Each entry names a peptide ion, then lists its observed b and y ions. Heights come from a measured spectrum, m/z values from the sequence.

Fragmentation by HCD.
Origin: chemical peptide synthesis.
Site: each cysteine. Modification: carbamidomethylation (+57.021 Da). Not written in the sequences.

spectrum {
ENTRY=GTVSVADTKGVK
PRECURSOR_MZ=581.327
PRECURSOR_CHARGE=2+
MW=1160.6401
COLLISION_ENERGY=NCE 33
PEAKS
147.113,0.082 "y1+"
159.076,0.162 "b2+"
246.181,0.014 "y2+"
258.145,0.065 "b3+"
303.203,0.142 "y3+"
324.190,0.005 "y6++"
345.177,0.164 "b4+"
359.708,0.037 "y7++"
409.243,0.088 "y8++"
431.298,0.091 "y4+"
452.759,0.211 "y9++"
502.293,0.163 "y10++"
515.282,0.018 "b6+"
532.345,0.275 "y5+"
552.817,0.023 "y11++"
647.372,0.262 "y6+"
718.409,1.000 "y7+"
817.478,0.406 "y8+"
904.510,0.972 "y9+"
916.473,0.023 "b10+"
1003.578,0.135 "y10+"
1015.542,0.021 "b11+"
}

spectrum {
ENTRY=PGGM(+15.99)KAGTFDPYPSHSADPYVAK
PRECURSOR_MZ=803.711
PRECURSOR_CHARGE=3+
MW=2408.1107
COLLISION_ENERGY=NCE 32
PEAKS
147.113,0.266 "y1+"
212.103,0.103 "b3+"
218.150,0.459 "y2+"
317.218,0.154 "y3+"
359.138,0.153 "b4+"
480.282,0.060 "y4+"
487.233,0.163 "b5+"
489.721,0.176 "b10++"
494.248,0.212 "y9++"
537.764,0.111 "y10++"
538.247,0.123 "b11++"
558.270,0.098 "b6+"
577.334,1.000 "y5+"
586.291,0.733 "y11++"
619.779,0.071 "b12++"
667.822,0.095 "y12++"
716.340,0.502 "b8+"
716.349,0.502 "y13++"
763.398,0.079 "y7+"
850.430,0.271 "y8+"
863.408,0.103 "b9+"
916.899,0.254 "b18++"
926.431,0.058 "y17++"
978.435,0.441 "b10+"
987.489,0.175 "y9+"
1046.957,0.109 "b20++"
1074.521,0.141 "y10+"
1171.574,0.539 "y11+"
1238.551,0.154 "b12+"
1431.690,0.076 "y13+"
}

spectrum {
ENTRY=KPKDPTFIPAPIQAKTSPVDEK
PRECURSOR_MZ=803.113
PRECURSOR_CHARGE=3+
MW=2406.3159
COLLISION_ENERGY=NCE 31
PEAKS
147.113,0.255 "y1+"
226.155,0.420 "b2+"
276.155,0.545 "y2+"
354.250,0.130 "b3+"
391.182,0.241 "y3+"
407.727,0.153 "b7++"
464.269,0.213 "b8++"
469.277,0.363 "b4+"
487.761,0.028 "y9++"
490.251,0.026 "y4+"
512.795,0.245 "b9++"
548.313,0.234 "b10++"
551.791,0.126 "y10++"
566.330,0.022 "b5+"
587.304,0.406 "y5+"
596.840,0.177 "b11++"
608.333,0.037 "y11++"
653.382,0.051 "b12++"
656.859,1.000 "y12++"
667.377,0.073 "b6+"
674.336,0.272 "y6+"
692.378,0.069 "y13++"
717.411,0.091 "b13++"
740.904,0.570 "y14++"
752.930,0.068 "b14++"
775.383,0.531 "y7+"
797.446,0.298 "y15++"
814.446,0.384 "b7+"
867.501,0.042 "b16++"
903.478,0.317 "y8+"
911.017,0.051 "b17++"
927.530,0.907 "b8+"
970.030,0.153 "y18++"
974.515,0.442 "y9+"
1009.078,0.033 "b19++"
1024.583,0.034 "b9+"
1027.544,0.037 "y19++"
1066.591,0.146 "b20++"
1091.591,0.047 "y20++"
1095.620,0.571 "b10+"
1102.574,0.251 "y10+"
1131.112,0.042 "b21++"
1140.118,0.045 "y21++"
1215.658,0.092 "y11+"
1305.757,0.090 "b12+"
1312.711,0.399 "y12+"
1383.748,0.065 "y13+"
1433.815,0.029 "b13+"
1480.801,0.395 "y14+"
}

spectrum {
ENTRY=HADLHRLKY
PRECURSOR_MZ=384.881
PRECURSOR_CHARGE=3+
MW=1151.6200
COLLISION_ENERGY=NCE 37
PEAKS
182.081,0.517 "y1+"
209.103,0.955 "b2+"
287.640,0.085 "b5++"
310.176,0.153 "y2+"
324.130,1.000 "b3+"
358.714,0.247 "y5++"
365.691,0.345 "b6++"
415.256,0.058 "y6++"
437.214,0.429 "b4+"
486.280,0.046 "b8++"
508.288,0.034 "y8++"
574.273,0.064 "b5+"
579.361,0.370 "y4+"
716.420,0.420 "y5+"
829.504,0.062 "y6+"
944.531,0.041 "y7+"
}

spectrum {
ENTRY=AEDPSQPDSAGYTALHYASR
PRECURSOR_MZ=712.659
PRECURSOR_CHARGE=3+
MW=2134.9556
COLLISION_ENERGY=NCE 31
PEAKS
175.119,0.048 "y1+"
201.087,0.181 "b2+"
262.151,0.034 "y2+"
316.114,0.131 "b3+"
333.188,0.092 "y3+"
373.701,0.008 "y6++"
409.219,0.010 "y7++"
413.167,0.027 "b4+"
459.743,0.020 "y8++"
496.251,0.164 "y4+"
500.199,0.022 "b5+"
541.275,0.013 "y9++"
569.786,0.089 "y10++"
605.304,0.046 "y11++"
628.257,0.088 "b6+"
633.310,0.232 "y5+"
648.820,0.159 "y12++"
706.334,0.070 "y13++"
725.310,0.012 "b7+"
746.394,0.182 "y6+"
754.860,1.000 "y14++"
817.432,0.148 "y7+"
818.889,0.011 "y15++"
862.405,0.059 "y16++"
910.932,0.121 "y17++"
918.479,0.194 "y8+"
968.445,0.019 "y18++"
1081.542,0.073 "y9+"
1138.564,0.188 "y10+"
1209.601,0.065 "y11+"
1296.633,0.063 "y12+"
1411.660,0.038 "y13+"
1508.713,0.127 "y14+"
}

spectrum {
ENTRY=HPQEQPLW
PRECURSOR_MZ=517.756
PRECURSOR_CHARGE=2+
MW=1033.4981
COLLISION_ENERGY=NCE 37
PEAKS
205.097,0.316 "y1+"
235.119,0.348 "b2+"
310.643,0.052 "b5++"
318.181,0.073 "y2+"
363.178,0.080 "b3+"
415.234,0.033 "y3+"
492.220,0.203 "b4+"
620.279,1.000 "b5+"
717.331,0.031 "b6+"
830.416,0.064 "b7+"
}

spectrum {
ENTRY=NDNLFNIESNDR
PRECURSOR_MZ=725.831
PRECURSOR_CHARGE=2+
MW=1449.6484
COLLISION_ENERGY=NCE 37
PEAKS
175.119,0.582 "y1+"
230.077,1.000 "b2+"
290.146,0.057 "y2+"
344.120,0.664 "b3+"
404.189,0.062 "y3+"
457.204,0.153 "b4+"
491.221,0.503 "y4+"
604.273,0.022 "b5+"
620.263,0.558 "y5+"
733.348,0.372 "y6+"
847.390,0.803 "y7+"
994.459,0.975 "y8+"
1107.543,0.244 "y9+"
1221.586,0.097 "y10+"
}

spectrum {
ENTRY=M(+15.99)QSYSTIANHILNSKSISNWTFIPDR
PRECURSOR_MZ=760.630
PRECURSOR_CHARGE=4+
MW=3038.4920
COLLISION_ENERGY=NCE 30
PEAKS
175.119,0.549 "y1+"
276.101,0.550 "b2+"
363.133,0.175 "b3+"
387.199,1.000 "y3+"
500.283,0.346 "y4+"
575.253,0.052 "b10++"
647.351,0.714 "y5+"
732.386,0.069 "y12++"
738.387,0.044 "y19+++"
748.399,0.956 "y6+"
775.902,0.066 "y13++"
847.413,0.060 "b22+++"
889.465,0.133 "y15++"
917.458,0.106 "b24+++"
934.478,0.298 "y7+"
1048.521,0.195 "y8+"
1135.553,0.303 "y9+"
1248.637,0.077 "y10+"
1335.669,0.110 "y11+"
}

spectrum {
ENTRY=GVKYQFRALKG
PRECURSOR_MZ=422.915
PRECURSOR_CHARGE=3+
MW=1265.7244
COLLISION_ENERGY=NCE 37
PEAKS
157.097,0.173 "b2+"
204.134,0.357 "y2+"
317.218,0.030 "y3+"
346.216,0.023 "y6++"
362.195,0.087 "b6++"
388.255,0.044 "y4+"
410.245,0.043 "y7++"
448.255,0.063 "b4+"
475.764,0.046 "b8++"
491.777,0.228 "y8++"
544.357,0.118 "y5+"
555.825,0.188 "y9++"
691.425,0.713 "y6+"
723.382,0.102 "b6+"
819.484,1.000 "y7+"
982.547,0.922 "y8+"
}

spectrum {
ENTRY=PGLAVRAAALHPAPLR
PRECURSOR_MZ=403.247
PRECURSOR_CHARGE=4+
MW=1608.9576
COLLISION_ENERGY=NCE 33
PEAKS
155.081,0.117 "b2+"
175.119,0.240 "y1+"
193.132,0.032 "y3++"
268.166,0.033 "b3+"
277.176,0.266 "y5++"
288.203,0.134 "y2+"
339.203,0.040 "b4+"
345.706,0.063 "y6++"
368.727,0.058 "b8++"
385.256,0.664 "y3+"
404.245,0.144 "b9++"
456.293,0.269 "y4+"
504.976,0.108 "y15+++"
529.317,0.045 "b11++"
553.346,1.000 "y5+"
671.907,0.033 "y13++"
807.484,0.286 "b9+"
920.568,0.240 "b10+"
}